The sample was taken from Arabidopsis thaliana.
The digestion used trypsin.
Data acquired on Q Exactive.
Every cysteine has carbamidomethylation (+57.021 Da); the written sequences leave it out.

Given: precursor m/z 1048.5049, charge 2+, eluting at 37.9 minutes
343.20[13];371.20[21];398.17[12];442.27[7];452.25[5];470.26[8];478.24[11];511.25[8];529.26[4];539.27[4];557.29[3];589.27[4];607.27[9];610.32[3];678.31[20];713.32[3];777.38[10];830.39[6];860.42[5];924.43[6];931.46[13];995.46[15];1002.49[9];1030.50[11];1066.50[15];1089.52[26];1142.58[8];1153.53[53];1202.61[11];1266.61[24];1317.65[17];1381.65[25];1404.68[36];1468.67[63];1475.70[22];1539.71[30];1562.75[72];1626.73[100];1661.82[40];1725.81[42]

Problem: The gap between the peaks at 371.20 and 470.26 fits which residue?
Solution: For a gap of 99.06, the match is valine (V), with residue mass 99.07.

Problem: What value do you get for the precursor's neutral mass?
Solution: M = (m/z − 1.00728) × 2 = 2094.995 Da.

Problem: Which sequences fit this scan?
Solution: EGAIVSASDISAAM[Oxidation]VAEAEMK
ID confidence: 99%

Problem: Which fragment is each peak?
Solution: 478.24 -> y4 | 607.27 -> y5 | 678.31 -> y6 | 777.38 -> y7 | 995.46 -> y9 | 1066.50 -> y10 | 1153.53 -> y11 | 1266.61 -> y12 | 1381.65 -> y13 | 1468.67 -> y14 | 1539.71 -> y15 | 1626.73 -> y16 | 1725.81 -> y17 | 371.20 -> b4 | 470.26 -> b5 | 557.29 -> b6 | 830.39 -> b9 | 1030.50 -> b11 | 589.27 -> y5-H2O | 860.42 -> y8-CH4SO | 931.46 -> y9-CH4SO | 1089.52 -> y11-CH4SO | 1202.61 -> y12-CH4SO | 1317.65 -> y13-CH4SO | 1404.68 -> y14-CH4SO | 1475.70 -> y15-CH4SO | 1562.75 -> y16-CH4SO | 1661.82 -> y17-CH4SO | 452.25 -> b5-H2O | 610.32 -> b7-H2O | 343.20 -> a4

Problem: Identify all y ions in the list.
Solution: y4, y5, y6, y7, y9, y10, y11, y12, y13, y14, y15, y16 and y17.

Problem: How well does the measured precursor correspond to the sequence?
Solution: The mass error is +6.6 ppm, as the calculated m/z is 1048.4979.

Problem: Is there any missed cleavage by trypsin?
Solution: None were missed.

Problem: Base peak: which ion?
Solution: mz=1626.73; ion=y16; description=the last 16 residues (SASDISAAMVAEAEMK), charge 1+